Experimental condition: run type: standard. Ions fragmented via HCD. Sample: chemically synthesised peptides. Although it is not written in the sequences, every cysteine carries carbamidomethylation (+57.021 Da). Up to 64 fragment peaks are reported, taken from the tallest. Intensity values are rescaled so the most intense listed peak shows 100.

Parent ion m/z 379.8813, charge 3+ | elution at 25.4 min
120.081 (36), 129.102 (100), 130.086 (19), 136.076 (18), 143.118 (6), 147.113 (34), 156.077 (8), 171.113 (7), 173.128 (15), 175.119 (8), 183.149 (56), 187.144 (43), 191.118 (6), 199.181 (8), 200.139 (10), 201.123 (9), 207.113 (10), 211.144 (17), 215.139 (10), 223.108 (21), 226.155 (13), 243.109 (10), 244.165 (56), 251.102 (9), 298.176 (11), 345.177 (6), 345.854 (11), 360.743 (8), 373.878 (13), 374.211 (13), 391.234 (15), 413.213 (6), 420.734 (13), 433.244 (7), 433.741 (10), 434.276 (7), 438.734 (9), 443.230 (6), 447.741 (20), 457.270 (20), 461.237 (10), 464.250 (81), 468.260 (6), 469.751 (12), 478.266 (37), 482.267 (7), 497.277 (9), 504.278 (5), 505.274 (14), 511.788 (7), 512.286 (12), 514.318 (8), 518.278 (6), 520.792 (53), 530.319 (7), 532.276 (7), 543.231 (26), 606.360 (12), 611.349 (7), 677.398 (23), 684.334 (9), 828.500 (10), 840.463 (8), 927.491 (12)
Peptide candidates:
1. PISYAKSFPK 0.99
Molecular formula: C55H84N12O14
Precursor mass error: -0.8 ppm
Bond coverage: 9 of 9
Neutral mass: 1136.622 Da
Order not shown by the fragments: none
Annotated peaks:
y1+: 147.113
y2+: 244.165
y3+: 391.234
y4+: 478.266
y5+: 606.360
y6+: 677.398
y7+: 840.463
y7++: 420.734
y8+: 927.491
y8++: 464.250
y9++: 520.792
b2+: 211.144
b3+: 298.176
b4+: 461.237
b5+: 532.276
b8++: 447.741
y1-H2O+: 129.102
y1-NH3+: 130.086
y2-H2O+: 226.155
y9-H2O++: 511.788
b4-H2O+: 443.230
b8-H2O++: 438.734
a2+: 183.149
a4+: 433.244
a5+: 504.278
parent-H2O+++: 373.878
int(IS-CO): 173.128
int(AK): 200.139
int(IS): 201.123
int(SY-CO): 223.108
int(SY): 251.102
Imm-F: 120.081
Imm-Y: 136.076
parent-H2O+++ iso1: 374.211